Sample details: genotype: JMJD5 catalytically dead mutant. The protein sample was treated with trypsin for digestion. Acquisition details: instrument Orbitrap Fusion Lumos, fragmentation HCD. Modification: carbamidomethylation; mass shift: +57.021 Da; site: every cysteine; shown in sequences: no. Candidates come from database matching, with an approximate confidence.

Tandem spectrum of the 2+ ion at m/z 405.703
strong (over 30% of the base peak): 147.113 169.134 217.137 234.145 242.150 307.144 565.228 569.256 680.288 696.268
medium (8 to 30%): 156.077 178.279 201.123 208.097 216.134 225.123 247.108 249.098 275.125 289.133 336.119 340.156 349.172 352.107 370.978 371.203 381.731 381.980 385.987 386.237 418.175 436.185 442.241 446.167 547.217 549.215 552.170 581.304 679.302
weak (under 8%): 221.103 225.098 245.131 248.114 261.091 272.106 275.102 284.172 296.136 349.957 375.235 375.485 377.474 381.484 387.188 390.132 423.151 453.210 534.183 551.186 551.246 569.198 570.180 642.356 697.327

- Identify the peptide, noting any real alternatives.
  1. LQYGDSK (very likely, 95%)

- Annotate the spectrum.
  147.113 (y1) | 216.134 (y2-H2O) | 225.123 (b2-NH3) | 234.145 (y2) | 242.150 (b2) | 336.119 (int. YGD) | 340.156 (y6-H2O^2+) | 349.172 (y3) | 423.151 (int. YGDS) | 551.246 (y5-H2O) | 569.256 (y5) | 679.302 (y6-H2O) | 680.288 (y6-NH3)

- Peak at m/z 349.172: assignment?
  m/z: 349.172 | Ion: y3 | Description: the last 3 residues (DSK), charge 1+

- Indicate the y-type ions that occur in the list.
  y1, y2, y3 and y5.